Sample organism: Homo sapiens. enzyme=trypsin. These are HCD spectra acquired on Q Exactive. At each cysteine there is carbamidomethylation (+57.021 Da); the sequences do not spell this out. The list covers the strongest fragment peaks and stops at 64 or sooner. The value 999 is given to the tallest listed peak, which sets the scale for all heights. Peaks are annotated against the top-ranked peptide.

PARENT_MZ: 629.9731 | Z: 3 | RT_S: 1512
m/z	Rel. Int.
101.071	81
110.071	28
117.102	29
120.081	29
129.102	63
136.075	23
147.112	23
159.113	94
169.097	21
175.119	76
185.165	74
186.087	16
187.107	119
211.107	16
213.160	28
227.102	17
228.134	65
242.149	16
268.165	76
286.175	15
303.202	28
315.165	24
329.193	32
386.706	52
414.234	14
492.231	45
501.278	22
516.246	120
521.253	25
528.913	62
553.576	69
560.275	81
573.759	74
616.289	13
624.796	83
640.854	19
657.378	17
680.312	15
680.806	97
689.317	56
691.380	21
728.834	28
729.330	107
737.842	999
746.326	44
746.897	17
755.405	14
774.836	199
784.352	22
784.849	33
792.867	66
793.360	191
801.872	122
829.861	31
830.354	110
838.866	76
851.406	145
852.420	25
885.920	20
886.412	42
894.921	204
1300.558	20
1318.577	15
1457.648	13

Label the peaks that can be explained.
y1 (175.119) | y8++ (560.275) | y9++ (624.796) | y10++ (689.317) | y11++ (737.842) | y12++ (801.872) | y13++ (851.406) | y14++ (894.921) | b2 (187.107) | b3 (286.175) | b4 (414.234) | y6-NH3 (852.420) | y10-H2O++ (680.312) | y10-NH3++ (680.806) | y11-NH3 (1457.648) | y11-H2O++ (728.834) | y11-NH3++ (729.330) | y12-H2O++ (792.867) | y12-NH3++ (793.360) | y14-H2O++ (885.920) | y14-NH3++ (886.412) | b2-H2O (169.097) | b3-H2O (268.165) | a2 (159.113) | int. PE (227.102) | int. VQ (228.134) | int. SVQ (315.165) | imm. Q (101.071) | imm. H (110.071) | imm. Y (136.075)

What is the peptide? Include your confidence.
VSVQPEESYSHWQRR
Chance of being right: 99%
Other candidates: none

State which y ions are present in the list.
y1, y8, y9, y10, y11, y12, y13 and y14.

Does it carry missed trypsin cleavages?
The count is 1, after R14.

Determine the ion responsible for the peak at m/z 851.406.
The ion at m/z 851.406 is y13++, corresponding to the last 13 residues (VQPEESYSHWQRR), charge 2+.

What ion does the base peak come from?
The peak at m/z 737.842 is y11++: the last 11 residues (PEESYSHWQRR), charge 2+.